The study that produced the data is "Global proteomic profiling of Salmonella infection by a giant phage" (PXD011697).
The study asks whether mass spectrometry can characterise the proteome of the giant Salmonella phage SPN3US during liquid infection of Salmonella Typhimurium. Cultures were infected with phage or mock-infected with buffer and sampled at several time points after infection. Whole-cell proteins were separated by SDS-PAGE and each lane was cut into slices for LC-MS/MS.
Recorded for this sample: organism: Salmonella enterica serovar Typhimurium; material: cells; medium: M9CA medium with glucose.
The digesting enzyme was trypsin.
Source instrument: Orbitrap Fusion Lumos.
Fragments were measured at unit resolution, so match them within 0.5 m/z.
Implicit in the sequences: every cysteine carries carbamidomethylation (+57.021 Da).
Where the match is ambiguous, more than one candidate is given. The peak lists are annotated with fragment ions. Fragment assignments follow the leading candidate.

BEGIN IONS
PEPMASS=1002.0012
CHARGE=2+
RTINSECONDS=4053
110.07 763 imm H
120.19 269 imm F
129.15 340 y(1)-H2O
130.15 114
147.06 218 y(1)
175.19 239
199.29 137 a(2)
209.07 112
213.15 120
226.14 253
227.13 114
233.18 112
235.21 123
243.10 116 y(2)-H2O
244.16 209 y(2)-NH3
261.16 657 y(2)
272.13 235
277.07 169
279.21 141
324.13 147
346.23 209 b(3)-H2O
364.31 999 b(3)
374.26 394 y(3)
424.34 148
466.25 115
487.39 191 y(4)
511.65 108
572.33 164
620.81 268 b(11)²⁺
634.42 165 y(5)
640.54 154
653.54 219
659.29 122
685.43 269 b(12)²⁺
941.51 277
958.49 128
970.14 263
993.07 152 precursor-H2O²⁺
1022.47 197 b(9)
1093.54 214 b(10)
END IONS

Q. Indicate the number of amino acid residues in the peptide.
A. 17 residues in total.

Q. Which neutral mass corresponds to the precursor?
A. 2001.988 Da, the result of (m/z minus 1.00728) times 2.

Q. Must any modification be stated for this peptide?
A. Yes; oxidation on M5 and oxidation on M11.

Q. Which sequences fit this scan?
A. IIHPM(ox)GEIDAM(ox)EFLINK
P(correct): 99%